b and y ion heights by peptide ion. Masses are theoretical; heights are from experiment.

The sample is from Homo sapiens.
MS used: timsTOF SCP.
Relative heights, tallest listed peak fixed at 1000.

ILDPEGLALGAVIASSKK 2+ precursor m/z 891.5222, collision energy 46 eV
> (342.202 1000) b3
> (449.272 723) y4
> (568.298 214) b5
> (625.319 688) b6
> (738.403 973) b7
> (803.499 438) y8
> (809.440 911) b8
> (860.520 848) y9
> (973.604 348) y10

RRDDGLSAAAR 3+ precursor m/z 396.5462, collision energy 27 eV
> (214.622 345) b3^2
> (246.156 192) y2
> (272.135 725) b4^2
> (300.646 278) b5^2
> (317.193 602) y3
> (357.188 655) b6^2
> (388.230 931) y4
> (400.704 519) b7^2
> (428.236 88) b3
> (436.223 428) b8^2
> (471.741 500) b9^2
> (475.262 1000) y5
> (507.260 231) b10^2
> (516.265 220) y10^2
> (543.263 241) b4
> (588.346 134) y6
> (600.285 88) b5
> (645.368 616) y7
> (713.369 190) b6
> (760.395 160) y8
> (800.401 264) b7
> (871.438 171) b8
> (875.422 222) y9
> (942.475 192) b9

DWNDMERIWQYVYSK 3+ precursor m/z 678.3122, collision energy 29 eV
> (234.145 833) y2
> (302.114 913) b2
> (397.208 906) y3
> (416.156 725) b3
> (496.277 261) y4
> (530.729 72) b8^2
> (531.183 623) b4
> (621.835 797) y9^2
> (659.340 406) y5
> (787.398 427) y6
> (809.390 891) y12^2
> (866.412 1000) y13^2
> (900.396 1000) b13^2
> (1060.452 529) b8
> (1086.562 420) y8

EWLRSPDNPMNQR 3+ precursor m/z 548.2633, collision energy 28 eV
> (323.160 946) y5^2
> (417.220 396) y3
> (548.261 403) y4
> (548.265 611) b9^2
> (607.788 665) y10^2
> (645.314 1000) y5
> (664.330 926) y11^2
> (672.346 477) b5
> (874.384 470) y7
> (884.426 450) b7

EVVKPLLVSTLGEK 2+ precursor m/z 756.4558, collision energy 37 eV
> (229.118 706) b2
> (328.187 1000) b3
> (456.282 853) b4
> (733.409 456) y7
> (1056.630 198) y10
> (1184.725 522) y11